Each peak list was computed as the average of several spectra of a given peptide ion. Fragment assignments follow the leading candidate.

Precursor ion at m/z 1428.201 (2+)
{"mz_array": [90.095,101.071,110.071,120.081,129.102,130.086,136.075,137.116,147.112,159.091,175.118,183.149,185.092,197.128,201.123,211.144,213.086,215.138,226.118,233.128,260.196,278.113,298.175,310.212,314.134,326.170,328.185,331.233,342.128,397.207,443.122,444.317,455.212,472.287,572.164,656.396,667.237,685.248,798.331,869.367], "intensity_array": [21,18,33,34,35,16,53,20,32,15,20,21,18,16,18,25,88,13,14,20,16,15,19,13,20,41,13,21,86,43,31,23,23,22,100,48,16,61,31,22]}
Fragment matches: 110.071 immonium H | 129.102 y1-H2O | 130.086 y1-NH3 | 136.075 immonium Y | 147.112 y1 | 185.092 internal SP | 197.128 internal LT-H2O | 201.123 internal TV | 213.086 internal PD | 215.138 internal LT | 260.196 y2 | 314.134 internal TPD | 326.170 internal PDI | 331.233 y3 | 342.128 internal PDE | 397.207 internal PDIA | 443.122 b4 | 444.317 y4 | 455.212 internal PDEL | 572.164 b5 | 656.396 y6 | 667.237 b6-H2O | 685.248 b6 | 798.331 b7 | 869.367 b8
Likeliest peptide: C(pyrocam)SPDELIAAVHTVATGGC(cam)YLTPDIAIK, probable, 90%
Modified residues: cyclised carbamidomethylation on C1 and carbamidomethylation on C18
Bonds covered: 10 of 26
Species: Escherichia coli

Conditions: Organism(s): Escherichia coli. The spectra were recorded with HCD fragmentation.